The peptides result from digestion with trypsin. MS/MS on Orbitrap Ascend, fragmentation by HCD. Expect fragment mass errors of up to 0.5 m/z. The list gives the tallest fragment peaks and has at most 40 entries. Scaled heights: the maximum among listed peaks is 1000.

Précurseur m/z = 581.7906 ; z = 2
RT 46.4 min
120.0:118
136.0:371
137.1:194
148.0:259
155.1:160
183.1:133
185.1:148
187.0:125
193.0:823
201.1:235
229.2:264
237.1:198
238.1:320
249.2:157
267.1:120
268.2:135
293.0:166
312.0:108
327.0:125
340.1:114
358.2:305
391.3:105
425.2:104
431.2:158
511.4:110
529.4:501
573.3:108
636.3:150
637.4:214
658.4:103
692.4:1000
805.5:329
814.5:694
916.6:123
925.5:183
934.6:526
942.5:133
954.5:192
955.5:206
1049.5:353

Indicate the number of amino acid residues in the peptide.
Its length is 9 residues.

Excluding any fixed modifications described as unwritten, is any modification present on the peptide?
Affirmative: a heavy SILAC label on R9.

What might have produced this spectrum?
LDELYGTWR(+10)
Certainty: very high

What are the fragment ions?
692.4 (y(5)), 934.6 (y(7)), 529.4 (y(4)), 136.0 (imm. Y), 1049.5 (y(8)), 805.5 (y(6)), 358.2 (b(3)), 229.2 (b(2)), 201.1 (a(2)), 185.1 (y(1)), 916.6 (y(7)-18), 340.1 (b(3)-18), 511.4 (y(4)-18)

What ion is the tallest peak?
You are looking at y(5) at m/z 692.4, which corresponds to the last 5 residues (YGTWR), charge 1+.

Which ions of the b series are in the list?
b2 and b3.

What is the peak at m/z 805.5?
m/z 805.5 corresponds to y(6), i.e. the last 6 residues (LYGTWR), charge 1+.

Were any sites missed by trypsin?
Missed sites: 0.